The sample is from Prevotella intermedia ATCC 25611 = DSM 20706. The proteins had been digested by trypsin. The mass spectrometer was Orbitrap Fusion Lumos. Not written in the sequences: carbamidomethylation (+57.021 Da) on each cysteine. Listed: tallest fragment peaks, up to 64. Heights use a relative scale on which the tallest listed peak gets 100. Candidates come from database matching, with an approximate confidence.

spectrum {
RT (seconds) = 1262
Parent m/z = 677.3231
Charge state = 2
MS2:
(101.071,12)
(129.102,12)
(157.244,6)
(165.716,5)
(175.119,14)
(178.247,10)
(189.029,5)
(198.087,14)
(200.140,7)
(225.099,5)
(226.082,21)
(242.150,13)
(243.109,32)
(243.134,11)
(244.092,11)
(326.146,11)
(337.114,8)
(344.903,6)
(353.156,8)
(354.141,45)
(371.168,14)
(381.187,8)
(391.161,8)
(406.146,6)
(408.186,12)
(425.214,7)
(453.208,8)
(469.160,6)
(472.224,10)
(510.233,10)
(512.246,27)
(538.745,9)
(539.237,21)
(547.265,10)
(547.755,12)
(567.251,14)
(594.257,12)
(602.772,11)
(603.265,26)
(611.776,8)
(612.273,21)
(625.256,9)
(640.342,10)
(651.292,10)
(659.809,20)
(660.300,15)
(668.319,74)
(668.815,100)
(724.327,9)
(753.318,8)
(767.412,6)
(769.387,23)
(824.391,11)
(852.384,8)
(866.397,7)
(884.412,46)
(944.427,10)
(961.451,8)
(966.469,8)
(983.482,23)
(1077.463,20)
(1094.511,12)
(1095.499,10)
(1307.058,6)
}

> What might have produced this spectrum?
#1 QNQVDEKHDQL (0.99)

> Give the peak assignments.
- 512.246: y4+
- 640.342: y5+ +K
- 769.387: y6+ +E
- 884.412: y7+ +D
- 983.482: y8+ +V
- 243.109: b2+ +QN
- 371.168: b3+ +Q
- 611.776: b10++
- 242.150: y2-H2O+
- 243.134: y2-NH3+
- 866.397: y7-H2O+
- 1094.511: y9-NH3+
- 547.265: y9-H2O++
- 225.099: b2-H2O+
- 226.082: b2-NH3+
- 353.156: b3-H2O+
- 354.141: b3-NH3+
- 453.208: b4-NH3+
- 567.251: b5-H2O+
- 824.391: b7-H2O+
- 961.451: b8-H2O+
- 1077.463: b9-NH3+
- 538.745: b9-H2O++
- 539.237: b9-NH3++
- 602.772: b10-H2O++
- 603.265: b10-NH3++
- 101.071: a1+
- 668.319: prec-H2O++
- 668.815: prec-NH3++
- 244.092: int DQ
- 381.187: int KHD
- 510.233: int DEKH

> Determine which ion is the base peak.
m/z 668.815 = prec-NH3++; the whole peptide after loss of ammonia.

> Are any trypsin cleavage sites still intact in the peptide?
1 found, after K7.

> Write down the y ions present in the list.
y4, y5, y6, y7 and y8.